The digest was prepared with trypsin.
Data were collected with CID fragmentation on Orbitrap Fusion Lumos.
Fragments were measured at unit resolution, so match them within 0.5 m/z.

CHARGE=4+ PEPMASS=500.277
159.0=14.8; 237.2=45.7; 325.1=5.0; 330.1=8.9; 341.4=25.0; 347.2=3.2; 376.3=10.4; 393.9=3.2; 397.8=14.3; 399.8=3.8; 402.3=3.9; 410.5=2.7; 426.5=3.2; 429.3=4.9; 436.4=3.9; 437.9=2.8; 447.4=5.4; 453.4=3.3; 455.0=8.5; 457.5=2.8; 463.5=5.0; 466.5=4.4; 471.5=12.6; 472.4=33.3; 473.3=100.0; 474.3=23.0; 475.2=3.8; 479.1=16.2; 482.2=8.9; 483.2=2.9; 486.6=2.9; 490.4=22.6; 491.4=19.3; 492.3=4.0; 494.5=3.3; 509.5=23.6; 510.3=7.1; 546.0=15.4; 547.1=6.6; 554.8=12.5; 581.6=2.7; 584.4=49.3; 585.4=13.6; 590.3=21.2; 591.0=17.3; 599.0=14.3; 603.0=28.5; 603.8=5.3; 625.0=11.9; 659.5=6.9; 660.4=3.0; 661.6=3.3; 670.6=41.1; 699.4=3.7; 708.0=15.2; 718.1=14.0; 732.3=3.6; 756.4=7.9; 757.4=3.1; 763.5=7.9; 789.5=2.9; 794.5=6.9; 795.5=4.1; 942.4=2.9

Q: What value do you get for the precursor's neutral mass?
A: Subtract 1.00728 from the m/z and multiply the result by 4: 1997.079 Da.

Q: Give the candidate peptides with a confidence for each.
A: [+229.1629]-PGSLPLNAEAC[+57.0215]WPK[+229.1629]
Conf.: 99%

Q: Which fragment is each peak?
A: Imm-W 159.0, y2^2 237.2, y3^2 330.1, b5^2 341.4, y1 376.3, b6^2 397.8, b3-18 453.4, b7^2 455.0, b3 471.5, y2 473.3, y2 M+1 474.3, b8^2 490.4, y7^2 or b9-18^2 546.0, b9^2 554.8, b4 584.4, b4 M+1 585.4, b10^2 590.3, y8^2 603.0, b11^2 670.6, y10^2 708.0, b12^2 763.5, b6 794.5, b6 M+1 795.5

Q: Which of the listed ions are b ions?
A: b3, b4, b5, b6, b7, b8, b9, b10, b11 and b12.

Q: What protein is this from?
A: Hydroxymethylglutaryl-CoA synthase, cytoplasmic (HMGCS1, Q01581), residues 2 to 15.

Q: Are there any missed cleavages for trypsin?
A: Missed cleavages: none.